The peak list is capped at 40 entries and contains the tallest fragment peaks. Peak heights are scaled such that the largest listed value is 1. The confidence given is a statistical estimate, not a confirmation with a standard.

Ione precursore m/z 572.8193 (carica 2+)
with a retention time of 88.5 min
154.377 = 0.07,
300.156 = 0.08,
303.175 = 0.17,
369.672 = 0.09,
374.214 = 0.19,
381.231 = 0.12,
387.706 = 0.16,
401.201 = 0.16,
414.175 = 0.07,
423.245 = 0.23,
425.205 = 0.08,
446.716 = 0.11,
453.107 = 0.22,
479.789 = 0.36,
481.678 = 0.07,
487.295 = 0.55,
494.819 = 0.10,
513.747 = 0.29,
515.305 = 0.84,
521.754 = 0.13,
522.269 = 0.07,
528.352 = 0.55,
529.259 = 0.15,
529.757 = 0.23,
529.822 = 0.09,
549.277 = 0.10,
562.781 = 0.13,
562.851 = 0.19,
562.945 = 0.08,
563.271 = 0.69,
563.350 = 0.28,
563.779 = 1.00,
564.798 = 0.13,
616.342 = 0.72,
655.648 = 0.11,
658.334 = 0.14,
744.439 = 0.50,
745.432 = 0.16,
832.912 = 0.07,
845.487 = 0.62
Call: DALTKELAGAR - 0.99
Monoisotopic mass: 1143.6248 Da
Mass error: -0.6 ppm
Explained intensity: 45%
Backbone bonds with an ion: 8 of 10
Protein match: Coiled-coil domain-containing protein 102A (CCDC102A, Q96A19)
Protein positions: 130-140
Protein's organism: Homo sapiens
Annotation: y10++ = 515.305, y6 = 616.342, y8 = 845.487, y5 = 487.295, y7 = 744.439, y9++ = 479.789, y8++ = 423.245, y4 = 374.214, y3 = 303.175, b4 = 401.201, b6 = 658.334, b3 = 300.156

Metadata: Sample species: Homo sapiens. Conditions of this sample: material: peripheral blood mononuclear cells; clinical group: acute myeloid leukemia; extract: HLA-bound peptides (immunoprecipitation). The analysis was done without digesting the sample with a protease. Fragmentation used: CID.